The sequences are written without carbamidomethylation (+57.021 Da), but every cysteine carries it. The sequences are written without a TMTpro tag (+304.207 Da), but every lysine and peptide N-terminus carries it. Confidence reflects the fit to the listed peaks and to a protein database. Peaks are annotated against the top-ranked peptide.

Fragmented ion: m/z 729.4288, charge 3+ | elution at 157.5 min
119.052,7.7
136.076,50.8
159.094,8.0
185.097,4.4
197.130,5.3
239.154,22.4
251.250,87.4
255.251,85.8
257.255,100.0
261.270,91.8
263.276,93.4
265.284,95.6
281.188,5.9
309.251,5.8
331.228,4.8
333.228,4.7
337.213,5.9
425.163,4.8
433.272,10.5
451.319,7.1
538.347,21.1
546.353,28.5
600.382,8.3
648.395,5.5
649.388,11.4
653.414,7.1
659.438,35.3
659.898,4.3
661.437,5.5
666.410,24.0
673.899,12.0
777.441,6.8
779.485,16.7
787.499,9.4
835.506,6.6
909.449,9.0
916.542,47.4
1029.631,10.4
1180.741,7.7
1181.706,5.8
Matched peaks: 451.319: y(1) +K; 538.347: y(2) +S; 666.410: y(3) +Q; 779.485: y(4) +I; 433.272: b(1) +Q; 546.353: b(2) +I; 659.438: b(3) +I; 787.499: b(4) +Q; 916.542: b(5) +E; 1029.631: b(6) +I; 648.395: y(3)-H2O; 649.388: y(3)-NH3; 136.076: imm Y
Matches:
1. QIIQEIYSQIQSK: confident
PTMs: only the fixed ones | Formula: C86[13C]14H166N20[15N]4O29 | Calculated mass: 2185.2604 Da | Explained intensity: 28% | Neutral mass: 2185.265 Da | Termini: one end was not made by the enzyme | Order not fixed by the main ion series: Y7-Q9

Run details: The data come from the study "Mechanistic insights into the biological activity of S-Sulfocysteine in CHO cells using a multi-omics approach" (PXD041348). The sample originates from Cricetulus griseus. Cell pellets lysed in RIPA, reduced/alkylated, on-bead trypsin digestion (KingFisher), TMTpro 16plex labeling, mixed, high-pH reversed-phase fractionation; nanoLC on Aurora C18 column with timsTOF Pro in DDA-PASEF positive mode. The sample: run type: fraction series; strain: CHO-K1 GS; material: cells; extract: tryptic peptides, high pH reversed-phase fraction; fraction: fraction 4. Protease: trypsin. Mass spectrometer: timsTOF Pro.